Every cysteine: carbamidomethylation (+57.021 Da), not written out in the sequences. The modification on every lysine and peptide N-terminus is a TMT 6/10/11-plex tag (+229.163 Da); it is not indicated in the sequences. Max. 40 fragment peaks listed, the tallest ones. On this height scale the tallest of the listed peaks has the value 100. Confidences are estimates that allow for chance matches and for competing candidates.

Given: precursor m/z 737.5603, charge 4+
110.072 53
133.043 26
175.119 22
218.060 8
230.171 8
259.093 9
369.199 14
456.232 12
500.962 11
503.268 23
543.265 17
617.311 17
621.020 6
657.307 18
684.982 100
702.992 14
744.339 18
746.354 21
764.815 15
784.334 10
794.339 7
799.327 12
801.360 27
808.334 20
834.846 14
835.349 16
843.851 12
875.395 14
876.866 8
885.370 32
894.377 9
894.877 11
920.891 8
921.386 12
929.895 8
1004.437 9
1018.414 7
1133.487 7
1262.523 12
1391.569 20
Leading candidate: SADNEEEEEEHSATAAGCGSNSSGHR, 99%
Modified residues: only the fixed ones; Theoretical neutral mass: 2946.2121 Da; Error: -0.0 ppm; Explained intensity: 79%; Backbone bonds with an ion: 21 of 25; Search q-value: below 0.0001; Species: Drosophila melanogaster; Measured neutral mass: 2946.212 Da
Labelled peaks: 110.072 immonium H, 133.043 immonium C(cam), 175.119 y1, 218.060 int(GC), 230.171 intact tag, 259.093 int(EE), 369.199 y3, 456.232 y4, 503.268 b3, 543.265 y5, 617.311 b4, 657.307 y6, 744.339 y7, 746.354 b5, 764.815 b11 2+, 784.334 y8-NH3, 799.327 b12-H2O 2+, 801.360 y8, 808.334 b12 2+, 834.846 b13-H2O 2+, 835.349 b13-H2O 2+ isotope, 843.851 b13 2+, 875.395 b6, 885.370 b14-H2O 2+, 894.377 b14 2+, 894.877 b14 2+ isotope, 920.891 b15-H2O 2+, 921.386 b15-NH3 2+, 929.895 b15 2+, 1004.437 b7, 1018.414 y10, 1133.487 b8, 1262.523 b9, 1391.569 b10

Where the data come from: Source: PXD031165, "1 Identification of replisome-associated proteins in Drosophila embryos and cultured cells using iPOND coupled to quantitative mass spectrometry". This sample is of Drosophila melanogaster origin. Sample details: extract: iPOND streptavidin pull-down of EdU-labelled nascent chromatin; multiplexed conditions: EdU pulse and thymidine chase replicates. Proteolytic enzyme: trypsin. Peptide fragmentation: HCD.